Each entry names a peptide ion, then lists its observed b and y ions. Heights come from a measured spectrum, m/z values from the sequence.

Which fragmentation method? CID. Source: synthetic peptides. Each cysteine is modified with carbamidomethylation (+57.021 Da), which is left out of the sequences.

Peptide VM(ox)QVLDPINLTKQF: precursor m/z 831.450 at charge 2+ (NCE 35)
mz=247.111 int=0.03 [b2]; mz=294.145 int=0.10 [y2]; mz=375.170 int=0.17 [b3]; mz=422.240 int=0.18 [y3]; mz=474.238 int=0.22 [b4];
mz=523.287 int=0.24 [y4]; mz=538.293 int=0.02 [y9²⁺]; mz=587.322 int=0.22 [b5]; mz=636.372 int=0.12 [y5]; mz=644.369 int=0.02 [y11²⁺];
mz=684.881 int=0.09 [b12²⁺]; mz=702.349 int=0.50 [b6]; mz=708.398 int=0.10 [y12²⁺]; mz=748.911 int=0.70 [b13²⁺]; mz=750.414 int=1.00 [y6];
mz=781.916 int=0.11 [y13²⁺]; mz=799.402 int=0.17 [b7]; mz=863.499 int=0.01 [y7]; mz=912.486 int=0.85 [b8]; mz=960.551 int=0.85 [y8];
mz=1026.529 int=0.13 [b9]; mz=1075.578 int=0.59 [y9]; mz=1139.613 int=0.36 [b10]; mz=1188.662 int=0.39 [y10]; mz=1240.661 int=0.30 [b11];
mz=1287.731 int=0.12 [y11]; mz=1368.755 int=0.36 [b12]; mz=1415.789 int=0.14 [y12]

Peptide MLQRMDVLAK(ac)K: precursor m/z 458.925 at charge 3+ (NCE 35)
mz=245.132 int=0.09 [b2]; mz=251.173 int=0.05 [y4²⁺]; mz=300.708 int=0.01 [y5²⁺]; mz=317.218 int=0.03 [y2]; mz=330.670 int=0.01 [b5²⁺];
mz=373.190 int=0.02 [b3]; mz=388.255 int=0.28 [y3]; mz=423.741 int=0.09 [y7²⁺]; mz=437.717 int=0.11 [b7²⁺]; mz=494.259 int=0.06 [b8²⁺];
mz=501.340 int=0.26 [y4]; mz=501.792 int=0.06 [y8²⁺]; mz=529.292 int=0.01 [b4]; mz=565.821 int=1.00 [y9²⁺]; mz=600.408 int=0.05 [y5];
mz=614.831 int=0.02 [b10²⁺]; mz=622.363 int=0.46 [y10²⁺]; mz=715.435 int=0.02 [y6]; mz=775.359 int=0.04 [b6]; mz=874.427 int=0.05 [b7]

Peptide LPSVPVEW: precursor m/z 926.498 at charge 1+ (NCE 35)
mz=298.176 int=0.02 [b3]; mz=334.140 int=0.06 [y2]; mz=397.245 int=0.06 [b4]; mz=494.297 int=0.03 [b5]; mz=530.261 int=1.00 [y4];
mz=593.366 int=0.09 [b6]; mz=629.329 int=0.05 [y5]; mz=722.408 int=0.25 [b7]; mz=813.414 int=0.08 [y7]

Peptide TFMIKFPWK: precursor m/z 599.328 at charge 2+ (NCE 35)
mz=249.123 int=0.36 [b2]; mz=333.192 int=0.04 [y2]; mz=353.208 int=0.08 [y5²⁺]; mz=380.164 int=0.37 [b3]; mz=384.709 int=0.03 [b6²⁺];
mz=409.750 int=0.02 [y6²⁺]; mz=430.245 int=0.28 [y3]; mz=433.236 int=0.02 [b7²⁺]; mz=475.270 int=0.76 [y7²⁺]; mz=493.248 int=0.21 [b4];
mz=526.275 int=0.10 [b8²⁺]; mz=548.804 int=0.27 [y8²⁺]; mz=577.313 int=1.00 [y4]; mz=621.343 int=0.06 [b5]; mz=705.408 int=0.54 [y5];
mz=768.411 int=0.20 [b6]; mz=818.492 int=0.46 [y6]; mz=865.464 int=0.03 [b7]; mz=949.533 int=0.74 [y7]; mz=1051.543 int=0.26 [b8]